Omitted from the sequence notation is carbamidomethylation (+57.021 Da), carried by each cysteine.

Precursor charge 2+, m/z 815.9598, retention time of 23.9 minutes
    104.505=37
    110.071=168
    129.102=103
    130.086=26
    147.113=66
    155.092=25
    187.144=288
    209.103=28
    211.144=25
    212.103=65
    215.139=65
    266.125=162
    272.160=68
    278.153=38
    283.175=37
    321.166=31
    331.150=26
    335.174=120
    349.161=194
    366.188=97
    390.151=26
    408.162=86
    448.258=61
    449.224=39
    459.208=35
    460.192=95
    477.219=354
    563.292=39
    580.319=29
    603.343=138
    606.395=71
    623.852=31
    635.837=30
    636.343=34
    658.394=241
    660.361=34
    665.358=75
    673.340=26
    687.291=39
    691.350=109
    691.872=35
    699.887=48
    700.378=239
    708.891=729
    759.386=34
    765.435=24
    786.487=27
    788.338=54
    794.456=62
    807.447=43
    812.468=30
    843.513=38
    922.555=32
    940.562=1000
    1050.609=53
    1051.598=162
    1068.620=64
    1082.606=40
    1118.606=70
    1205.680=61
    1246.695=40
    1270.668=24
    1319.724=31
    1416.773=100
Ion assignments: y1 +K (147.11), y2 +M (278.15), y3 +G (335.17), y4 +L (448.26), y6 +PL (658.39), y7 +K (786.49), y8 +G (843.51), y9 +P (940.56), y10 +Q (1068.62), y11 +H (1205.68), y11 2+ (603.34), y12 +N (1319.72), y12 2+ (660.36), y13 +P (1416.77), y13 2+ (708.89), y14 2+ +I (765.44), b2 +TI (215.14), b5 +PNH (563.29), b6 +Q (691.35), y1-H2O (129.10), y1-NH3 (130.09), y10-NH3 (1051.60), y13-NH3 2+ (700.38), b6-H2O (673.34), a2 (187.14), prec-NH3 2+ (807.45), internal IP (211.14), internal PN (212.10), internal HQ (266.13), internal PGK (283.18), internal PNH (349.16), internal PNHQ (477.22), internal PGKPLL (606.40), immonium H (110.07)
Proposed peptide: TIPNHQPGKPLLGMK, firm, 99%
Calculated mass: 1629.9025 Da; Precursor mass error: +1.6 ppm; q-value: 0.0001; Precursor neutral mass: 1629.905 Da; Order not shown by the fragments: P10-L11

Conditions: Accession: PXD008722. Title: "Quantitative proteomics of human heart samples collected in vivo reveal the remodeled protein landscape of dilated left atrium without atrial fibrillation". Sample species: Homo sapiens. Sample conditions: material: right atrium biopsy; clinical group: mitral valve regurgitation; fraction: 4. Proteolysis was carried out with trypsin. Instrument: Q Exactive (fragmentation by HCD).